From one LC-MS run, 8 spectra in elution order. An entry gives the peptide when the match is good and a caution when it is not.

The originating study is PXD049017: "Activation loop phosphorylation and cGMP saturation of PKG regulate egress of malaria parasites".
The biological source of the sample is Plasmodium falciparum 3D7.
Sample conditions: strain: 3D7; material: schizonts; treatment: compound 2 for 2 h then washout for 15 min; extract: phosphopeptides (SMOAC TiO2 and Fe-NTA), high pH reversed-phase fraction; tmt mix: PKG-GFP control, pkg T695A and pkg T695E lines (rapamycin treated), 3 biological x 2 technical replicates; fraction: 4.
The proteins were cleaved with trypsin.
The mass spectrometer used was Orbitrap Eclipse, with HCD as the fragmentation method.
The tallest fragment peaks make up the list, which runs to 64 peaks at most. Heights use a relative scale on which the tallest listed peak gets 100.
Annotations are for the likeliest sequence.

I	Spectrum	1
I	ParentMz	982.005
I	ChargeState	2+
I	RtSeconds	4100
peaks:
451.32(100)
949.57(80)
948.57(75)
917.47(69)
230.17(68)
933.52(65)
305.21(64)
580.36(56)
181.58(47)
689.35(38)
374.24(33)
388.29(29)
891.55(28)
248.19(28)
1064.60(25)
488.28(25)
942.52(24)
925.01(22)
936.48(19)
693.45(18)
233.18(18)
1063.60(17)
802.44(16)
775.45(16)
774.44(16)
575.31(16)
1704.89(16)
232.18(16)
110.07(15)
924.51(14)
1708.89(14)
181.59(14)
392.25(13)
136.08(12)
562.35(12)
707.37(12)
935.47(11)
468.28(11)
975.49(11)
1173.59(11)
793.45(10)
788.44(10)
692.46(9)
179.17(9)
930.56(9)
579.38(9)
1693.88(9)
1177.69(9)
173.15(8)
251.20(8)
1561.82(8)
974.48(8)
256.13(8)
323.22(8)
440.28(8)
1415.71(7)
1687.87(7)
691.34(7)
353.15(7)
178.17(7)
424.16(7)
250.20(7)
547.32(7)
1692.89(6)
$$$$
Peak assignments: 451.32 = y(1) +K[+304.2071], 580.36 = y(2) +E, 693.45 = y(3) +I, 891.55 = y(5) +PT, 948.57 = y(6) +G, 1063.60 = y(7) +D, 392.25 = b(1) +[+304.2071]-S, 562.35 = y(2)-H2O, 930.56 = y(6)-H2O, 488.28 = b(2)-H2O, 575.31 = b(3)-H3PO4, 689.35 = b(4)-H3PO4, 802.44 = b(5)-H3PO4, 917.47 = b(6)-H3PO4, 974.48 = b(7)-H3PO4, 256.13 = internal GPT, 305.21 = whole tag, 949.57 = y(6) 13C
Putative IDs:
- [+304.2071]-SNS[+79.9663]NIDGPTIEK[+304.2071] 0.85
- [+304.2071]-S[+79.9663]NSNIDGPTIEK[+304.2071] 0.10
These differ only in where the modification sits.
PTMs: a TMTpro tag on the N-terminus, phosphorylation on S3 and a TMTpro tag on K12
Theoretical neutral mass: 1961.9956 Da
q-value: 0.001

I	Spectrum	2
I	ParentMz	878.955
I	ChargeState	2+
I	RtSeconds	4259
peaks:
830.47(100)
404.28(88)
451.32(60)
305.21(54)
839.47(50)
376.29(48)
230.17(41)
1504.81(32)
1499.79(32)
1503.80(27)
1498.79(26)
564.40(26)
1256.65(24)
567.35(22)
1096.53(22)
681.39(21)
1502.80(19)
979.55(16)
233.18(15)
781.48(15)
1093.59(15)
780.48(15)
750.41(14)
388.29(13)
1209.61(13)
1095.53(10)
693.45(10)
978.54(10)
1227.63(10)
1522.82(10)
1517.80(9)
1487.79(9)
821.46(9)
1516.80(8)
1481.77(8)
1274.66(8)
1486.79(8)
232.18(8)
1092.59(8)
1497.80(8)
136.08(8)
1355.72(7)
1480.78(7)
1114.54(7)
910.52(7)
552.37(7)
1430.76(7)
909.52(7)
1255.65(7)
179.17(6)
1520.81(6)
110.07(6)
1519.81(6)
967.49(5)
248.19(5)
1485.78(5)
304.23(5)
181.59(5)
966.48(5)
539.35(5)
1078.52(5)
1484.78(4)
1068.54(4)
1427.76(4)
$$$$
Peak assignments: 451.32 = y(1) +K[+304.2071], 564.40 = y(2) +L, 693.45 = y(3) +E, 780.48 = y(4) +S, 909.52 = y(5) +E, 404.28 = b(1) +[+304.2071]-V, 567.35 = b(2) +Y, 681.39 = b(3) +N, 978.54 = y(6)-H3PO4, 1092.59 = y(7)-H3PO4, 1255.65 = y(8)-H3PO4, 750.41 = b(4)-H3PO4, 966.48 = b(6)-H3PO4, 1095.53 = b(7)-H3PO4, 376.29 = a(1), 539.35 = a(2), 136.08 = immonium Y, 305.21 = whole tag, 781.48 = y(4) 13C, 910.52 = y(5) 13C, 967.49 = b(6)-H3PO4 13C
Putative IDs:
- [+304.2071]-VYNS[+79.9663]ESELK[+304.2071] 0.99
PTMs: a TMTpro tag on the N-terminus, phosphorylation on S4 and a TMTpro tag on K9
Theoretical neutral mass: 1755.8941 Da

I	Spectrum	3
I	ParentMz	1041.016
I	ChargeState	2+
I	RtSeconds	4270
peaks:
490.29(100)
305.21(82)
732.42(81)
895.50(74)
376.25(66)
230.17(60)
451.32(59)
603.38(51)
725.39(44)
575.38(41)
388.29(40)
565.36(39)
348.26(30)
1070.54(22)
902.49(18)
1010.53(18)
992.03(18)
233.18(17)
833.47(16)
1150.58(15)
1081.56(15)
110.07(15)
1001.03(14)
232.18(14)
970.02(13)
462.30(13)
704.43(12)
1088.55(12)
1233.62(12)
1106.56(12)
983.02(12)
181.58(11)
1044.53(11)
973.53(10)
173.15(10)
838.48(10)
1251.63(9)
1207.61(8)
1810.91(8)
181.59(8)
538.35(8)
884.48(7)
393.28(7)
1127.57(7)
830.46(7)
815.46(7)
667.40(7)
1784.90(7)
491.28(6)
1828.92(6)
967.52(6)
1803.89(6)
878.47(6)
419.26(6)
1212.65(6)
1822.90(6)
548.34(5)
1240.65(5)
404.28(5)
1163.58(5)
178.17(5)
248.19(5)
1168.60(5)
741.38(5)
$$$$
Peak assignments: 451.32 = y(1) +K[+304.2071], 565.36 = y(2) +N, 725.39 = y(3) +C[+57.0215], 838.48 = y(4) +L, 895.50 = y(5) +G, 1010.53 = y(6) +D, 1081.56 = y(7) +A, 376.25 = b(1) +[+304.2071]-A, 490.29 = b(2) +N, 603.38 = b(3) +I, 732.42 = b(4) +E, 833.47 = b(5) +T, 548.34 = y(2)-NH3, 878.47 = y(5)-NH3, 1150.58 = y(8)-H3PO4, 1251.63 = y(9)-H3PO4, 815.46 = b(5)-H2O, 902.49 = b(6)-H3PO4, 973.53 = b(7)-H3PO4, 1088.55 = b(8)-H3PO4, 348.26 = a(1), 462.30 = a(2), 575.38 = a(3), 704.43 = a(4), 992.03 = parent-H3PO4++, 305.21 = whole tag
Putative IDs:
- [+304.2071]-ANIETS[+79.9663]ADGLC[+57.0215]NK[+304.2071] 0.98
PTMs: a TMTpro tag on the N-terminus, phosphorylation on S6, carbamidomethylation on C11 and a TMTpro tag on K13
Theoretical neutral mass: 2080.0157 Da

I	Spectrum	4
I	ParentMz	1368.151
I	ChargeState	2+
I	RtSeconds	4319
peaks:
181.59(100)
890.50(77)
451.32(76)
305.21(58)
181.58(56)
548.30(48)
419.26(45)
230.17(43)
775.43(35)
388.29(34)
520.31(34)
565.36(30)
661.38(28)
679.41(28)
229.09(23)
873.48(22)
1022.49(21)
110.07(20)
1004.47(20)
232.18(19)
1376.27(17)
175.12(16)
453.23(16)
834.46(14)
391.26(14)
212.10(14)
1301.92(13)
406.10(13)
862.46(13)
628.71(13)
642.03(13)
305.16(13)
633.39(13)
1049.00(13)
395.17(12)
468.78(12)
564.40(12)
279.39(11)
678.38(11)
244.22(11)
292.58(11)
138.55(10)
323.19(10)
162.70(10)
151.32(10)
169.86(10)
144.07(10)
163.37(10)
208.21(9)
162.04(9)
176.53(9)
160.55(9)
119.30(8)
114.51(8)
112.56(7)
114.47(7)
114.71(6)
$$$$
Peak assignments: 451.32 = y(1) +K[+304.2071], 565.36 = y(2) +N, 679.41 = y(3) +N, 890.50 = y(5) +PN, 419.26 = b(1) +[+304.2071]-N, 548.30 = b(2) +E, 661.38 = b(3) +L, 775.43 = b(4) +N, 862.46 = b(5) +S, 1022.49 = b(6) +C[+57.0215], 873.48 = y(5)-NH3, 1004.47 = b(6)-H2O, 391.26 = a(1), 520.31 = a(2), 633.39 = a(3), 834.46 = a(5), 212.10 = internal PN, 229.09 = internal NN, 305.21 = whole tag
Putative IDs:
- [+304.2071]-NELNSC[+57.0215]IS[+79.9663]NISNDPNNNK[+304.2071] 0.65
- [+304.2071]-NELNSC[+57.0215]ISNIS[+79.9663]NDPNNNK[+304.2071] 0.30
These differ only in where the modification sits.

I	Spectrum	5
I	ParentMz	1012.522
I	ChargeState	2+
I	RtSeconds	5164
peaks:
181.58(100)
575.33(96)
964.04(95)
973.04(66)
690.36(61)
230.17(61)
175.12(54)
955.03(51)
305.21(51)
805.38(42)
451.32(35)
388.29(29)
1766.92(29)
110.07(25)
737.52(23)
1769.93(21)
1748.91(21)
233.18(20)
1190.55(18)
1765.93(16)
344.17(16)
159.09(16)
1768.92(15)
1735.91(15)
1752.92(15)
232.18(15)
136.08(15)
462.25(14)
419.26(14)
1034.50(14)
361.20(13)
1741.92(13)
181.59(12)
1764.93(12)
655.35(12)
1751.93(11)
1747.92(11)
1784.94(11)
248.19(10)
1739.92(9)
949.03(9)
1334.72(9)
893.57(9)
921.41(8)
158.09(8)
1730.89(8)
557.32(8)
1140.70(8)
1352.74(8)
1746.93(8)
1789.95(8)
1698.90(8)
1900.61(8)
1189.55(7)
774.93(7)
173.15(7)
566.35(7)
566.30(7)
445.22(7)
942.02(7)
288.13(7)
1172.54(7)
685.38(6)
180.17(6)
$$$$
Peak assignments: 175.12 = y(1) +R, 361.20 = y(2) +W, 462.25 = y(3) +T, 575.33 = y(4) +L, 690.36 = y(5) +D, 805.38 = y(6) +D, 737.52 = b(1) +[+304.2071]-K[+304.2071], 158.09 = y(1)-NH3, 344.17 = y(2)-NH3, 445.22 = y(3)-NH3, 557.32 = y(4)-H2O, 1189.55 = y(10)-H3PO4, 893.57 = b(3)-H3PO4, 159.09 = immonium W, 305.21 = whole tag
Putative IDs:
- [+304.2071]-K[+304.2071]SS[+79.9663]IDDDLTWR 0.55
- [+304.2071]-K[+304.2071]S[+79.9663]SIDDDLTWR 0.40
These differ only in where the modification sits.

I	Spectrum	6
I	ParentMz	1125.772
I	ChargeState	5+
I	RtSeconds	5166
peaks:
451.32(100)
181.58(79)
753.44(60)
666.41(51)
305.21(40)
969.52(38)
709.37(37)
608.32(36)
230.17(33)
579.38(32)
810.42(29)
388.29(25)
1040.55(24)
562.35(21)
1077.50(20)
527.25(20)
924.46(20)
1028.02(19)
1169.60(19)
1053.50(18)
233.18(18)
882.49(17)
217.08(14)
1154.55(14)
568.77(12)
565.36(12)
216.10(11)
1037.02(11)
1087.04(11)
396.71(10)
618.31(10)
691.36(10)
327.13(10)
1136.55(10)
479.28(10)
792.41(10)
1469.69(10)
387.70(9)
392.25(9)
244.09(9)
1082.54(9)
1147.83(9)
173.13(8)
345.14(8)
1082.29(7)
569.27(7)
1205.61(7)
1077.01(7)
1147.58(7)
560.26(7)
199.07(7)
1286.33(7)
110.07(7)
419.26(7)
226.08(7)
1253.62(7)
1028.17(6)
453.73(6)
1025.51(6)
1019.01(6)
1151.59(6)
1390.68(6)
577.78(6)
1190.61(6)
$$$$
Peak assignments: 451.32 = y(1) +K[+304.2071], 579.38 = y(2) +Q, 666.41 = y(3) +S, 753.44 = y(4) +S, 882.49 = y(5) +E, 969.52 = y(6) +S, 1040.55 = y(7) +A, 1169.60 = y(8) +E, 392.25 = b(1) +[+304.2071]-S, 479.28 = b(2) +S, 608.32 = b(3) +E, 709.37 = b(4) +T, 810.42 = b(5) +T, 924.46 = b(6) +N, 1053.50 = b(7) +E, 1154.55 = b(8) +T, 1253.62 = b(9) +V, 1469.69 = b(11) +TD, 562.35 = y(2)-NH3, 1151.59 = y(8)-H2O, 691.36 = b(4)-H2O, 792.41 = b(5)-H2O, 1136.55 = b(8)-H2O, 1025.51 = a(7), 199.07 = internal SE-H2O, 216.10 = internal TN, 217.08 = internal SE, 226.08 = internal NE-H2O, 244.09 = internal NE, 327.13 = internal TNE-H2O, 345.14 = internal TNE, 110.07 = immonium H, 305.21 = whole tag
Putative IDs:
- [+304.2071]-SSETTNETVTDIEENK[+304.2071]NEVK[+304.2071]GEEHLQGSEQSIEASESSQK[+304.2071] 0.90
PTMs: a TMTpro tag on the N-terminus, a TMTpro tag on K16, a TMTpro tag on K20 and a TMTpro tag on K40
Theoretical neutral mass: 5623.8243 Da
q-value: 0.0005

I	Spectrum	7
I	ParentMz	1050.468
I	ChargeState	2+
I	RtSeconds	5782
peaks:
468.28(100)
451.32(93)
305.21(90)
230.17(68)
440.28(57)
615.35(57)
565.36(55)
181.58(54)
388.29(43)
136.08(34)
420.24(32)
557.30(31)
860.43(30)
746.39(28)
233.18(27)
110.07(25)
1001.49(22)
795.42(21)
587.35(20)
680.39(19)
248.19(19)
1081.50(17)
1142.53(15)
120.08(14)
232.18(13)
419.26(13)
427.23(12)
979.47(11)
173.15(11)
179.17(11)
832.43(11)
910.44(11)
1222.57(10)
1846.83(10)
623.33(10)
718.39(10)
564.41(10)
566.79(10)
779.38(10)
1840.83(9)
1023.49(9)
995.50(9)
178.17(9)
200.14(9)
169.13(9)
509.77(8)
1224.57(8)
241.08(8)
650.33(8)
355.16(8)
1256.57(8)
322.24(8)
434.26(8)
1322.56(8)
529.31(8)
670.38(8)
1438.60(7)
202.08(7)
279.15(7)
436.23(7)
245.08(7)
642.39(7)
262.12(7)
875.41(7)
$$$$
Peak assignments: 451.32 = y(1) +K[+304.2071], 565.36 = y(2) +N, 680.39 = y(3) +D, 795.42 = y(4) +D, 910.44 = y(5) +D, 468.28 = b(1) +[+304.2071]-Y, 615.35 = b(2) +F, 746.39 = b(3) +M, 860.43 = b(4) +N, 1023.49 = b(5) +Y, 979.47 = y(6)-H3PO4, 1142.53 = y(7)-H3PO4, 1256.57 = y(8)-H3PO4, 1322.56 = b(8)-H3PO4, 440.28 = a(1), 587.35 = a(2), 718.39 = a(3), 832.43 = a(4), 995.50 = a(5), 1001.49 = parent-H3PO4++, 120.08 = immonium F, 136.08 = immonium Y, 305.21 = whole tag
Putative IDs:
- [+304.2071]-YFMNYS[+79.9663]DDDNK[+304.2071] 0.99
PTMs: a TMTpro tag on the N-terminus, phosphorylation on S6 and a TMTpro tag on K11
Theoretical neutral mass: 2098.9204 Da
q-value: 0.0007

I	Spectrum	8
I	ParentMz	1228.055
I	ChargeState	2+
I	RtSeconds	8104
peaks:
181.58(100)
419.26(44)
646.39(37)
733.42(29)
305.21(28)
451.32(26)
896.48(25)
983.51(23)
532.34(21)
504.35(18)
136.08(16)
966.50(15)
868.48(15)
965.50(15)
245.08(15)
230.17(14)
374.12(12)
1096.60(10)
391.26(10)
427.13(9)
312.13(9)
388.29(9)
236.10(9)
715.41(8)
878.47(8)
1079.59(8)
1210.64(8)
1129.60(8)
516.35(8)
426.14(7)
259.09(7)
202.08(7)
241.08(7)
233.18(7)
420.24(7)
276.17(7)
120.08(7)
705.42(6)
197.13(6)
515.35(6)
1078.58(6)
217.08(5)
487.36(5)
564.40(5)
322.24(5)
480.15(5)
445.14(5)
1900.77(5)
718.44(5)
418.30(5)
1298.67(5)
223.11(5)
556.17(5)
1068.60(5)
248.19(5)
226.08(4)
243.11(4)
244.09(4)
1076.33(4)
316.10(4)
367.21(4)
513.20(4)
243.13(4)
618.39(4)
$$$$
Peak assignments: 419.26 = b(1) +[+304.2071]-N, 532.34 = b(2) +I, 646.39 = b(3) +N, 733.42 = b(4) +S, 896.48 = b(5) +Y, 983.51 = b(6) +S, 1096.60 = b(7) +I, 1210.64 = b(8) +N, 715.41 = b(4)-H2O, 878.47 = b(5)-H2O, 965.50 = b(6)-H2O, 1078.58 = b(7)-H2O, 391.26 = a(1), 504.35 = a(2), 618.39 = a(3), 705.42 = a(4), 868.48 = a(5), 1068.60 = a(7), 374.12 = internal DEE, 136.08 = immonium Y, 305.21 = whole tag, 966.50 = b(6)-H2O 13C
Putative IDs:
- [+304.2071]-NINSYSINSNQS[+79.9663]MDEELL 0.55
- [+304.2071]-NINSYSINS[+79.9663]NQSMDEELL 0.35
These differ only in where the modification sits.